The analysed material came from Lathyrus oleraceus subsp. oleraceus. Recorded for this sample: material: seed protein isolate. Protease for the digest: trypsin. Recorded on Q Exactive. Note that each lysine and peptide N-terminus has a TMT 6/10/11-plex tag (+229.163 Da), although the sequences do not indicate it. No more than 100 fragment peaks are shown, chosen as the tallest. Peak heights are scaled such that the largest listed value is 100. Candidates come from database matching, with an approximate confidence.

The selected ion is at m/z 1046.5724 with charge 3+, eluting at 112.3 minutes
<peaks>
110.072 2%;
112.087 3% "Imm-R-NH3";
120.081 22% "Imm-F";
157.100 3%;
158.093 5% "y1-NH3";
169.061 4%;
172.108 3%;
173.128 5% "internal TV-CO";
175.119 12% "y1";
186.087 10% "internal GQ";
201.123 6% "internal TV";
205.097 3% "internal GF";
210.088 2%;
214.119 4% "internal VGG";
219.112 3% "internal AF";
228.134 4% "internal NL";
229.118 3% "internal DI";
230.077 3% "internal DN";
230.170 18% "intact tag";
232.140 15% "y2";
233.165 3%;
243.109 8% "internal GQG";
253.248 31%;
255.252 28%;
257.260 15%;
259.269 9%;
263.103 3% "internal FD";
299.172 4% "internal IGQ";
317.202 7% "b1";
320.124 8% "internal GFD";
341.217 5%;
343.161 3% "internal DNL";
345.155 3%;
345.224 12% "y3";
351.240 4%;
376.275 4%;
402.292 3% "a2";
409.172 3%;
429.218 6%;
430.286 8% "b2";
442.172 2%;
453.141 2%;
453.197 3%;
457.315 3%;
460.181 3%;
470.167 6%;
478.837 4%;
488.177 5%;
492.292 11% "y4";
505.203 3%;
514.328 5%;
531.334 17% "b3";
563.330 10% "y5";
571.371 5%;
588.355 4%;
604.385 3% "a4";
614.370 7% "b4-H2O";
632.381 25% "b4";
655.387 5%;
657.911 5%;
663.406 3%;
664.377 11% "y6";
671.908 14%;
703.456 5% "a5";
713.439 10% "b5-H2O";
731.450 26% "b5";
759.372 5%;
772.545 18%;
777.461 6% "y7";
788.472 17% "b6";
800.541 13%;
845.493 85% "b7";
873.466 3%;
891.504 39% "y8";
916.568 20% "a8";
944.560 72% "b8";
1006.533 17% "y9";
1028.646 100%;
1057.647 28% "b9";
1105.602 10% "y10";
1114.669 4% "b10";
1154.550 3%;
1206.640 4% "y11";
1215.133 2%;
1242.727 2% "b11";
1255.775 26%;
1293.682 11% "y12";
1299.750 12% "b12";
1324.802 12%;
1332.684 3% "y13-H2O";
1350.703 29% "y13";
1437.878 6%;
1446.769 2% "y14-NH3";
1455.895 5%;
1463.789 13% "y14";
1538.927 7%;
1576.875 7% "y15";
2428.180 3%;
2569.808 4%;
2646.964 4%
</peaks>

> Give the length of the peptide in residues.
Its length is 29 residues.

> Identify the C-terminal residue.
R, arginine.

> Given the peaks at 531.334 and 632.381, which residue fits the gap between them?
Here the gap is 101.047, a match for threonine (T) with its residue mass of 101.048.

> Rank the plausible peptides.
SLTTVGGVIGQGFDILGSTVDNLTAFLGR
Probability correct: 0.99
Next best: none

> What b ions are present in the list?
b1, b2, b3, b4, b5, b6, b7, b8, b9, b10, b11 and b12.

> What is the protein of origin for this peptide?
Seed linoleate 9S-lipoxygenase-3 (LOX1.3, P09918, Pisum sativum), residues 31 to 59 (not unique: other genes encoding it, 1).